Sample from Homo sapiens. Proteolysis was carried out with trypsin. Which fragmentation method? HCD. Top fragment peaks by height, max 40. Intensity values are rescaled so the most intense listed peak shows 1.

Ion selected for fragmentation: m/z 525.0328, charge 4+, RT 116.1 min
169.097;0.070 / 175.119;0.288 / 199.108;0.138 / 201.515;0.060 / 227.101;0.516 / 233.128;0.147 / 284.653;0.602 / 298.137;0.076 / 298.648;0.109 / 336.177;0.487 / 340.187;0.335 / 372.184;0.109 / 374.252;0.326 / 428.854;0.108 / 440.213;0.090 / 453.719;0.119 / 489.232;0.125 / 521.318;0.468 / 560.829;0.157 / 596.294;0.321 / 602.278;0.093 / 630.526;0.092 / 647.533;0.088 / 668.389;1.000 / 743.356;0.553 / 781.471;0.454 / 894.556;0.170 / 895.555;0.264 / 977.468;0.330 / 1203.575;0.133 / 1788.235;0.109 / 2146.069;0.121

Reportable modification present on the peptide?
Yes, it is modified: acetylation on the N-terminus.

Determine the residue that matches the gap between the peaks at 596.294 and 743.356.
The difference is 147.062, which corresponds to phenylalanine (F), residue mass 147.068.

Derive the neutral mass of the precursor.
The calculation (m/z − 1.00728) × 4 returns 2096.102 Da.

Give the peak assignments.
169.097 = int. AP, 175.119 = y1, 199.108 = int. PE-28, 227.101 = int. PE, 298.137 = int. APE, 298.648 = b4(2+), 336.177 = b2, 340.187 = int. PEL, 372.184 = b5(2+), 374.252 = y3, 453.719 = b6(2+), 489.232 = b7(2+), 521.318 = y4, 560.829 = y9(2+), 596.294 = b4, 602.278 = b9(2+), 668.389 = y5, 743.356 = b5, 781.471 = y6, 894.556 = y7, 977.468 = b7, 1203.575 = b9

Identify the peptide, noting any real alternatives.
{"[+42.0106]-RHPYFYAPELLFFAKR": "high"}

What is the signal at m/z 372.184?
The m/z 372.184 peak is b5(2+), meaning the first 5 residues (RHPYF), charge 2+.

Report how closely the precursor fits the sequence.
Against the calculated m/z of 525.0322, the error is +1.2 ppm.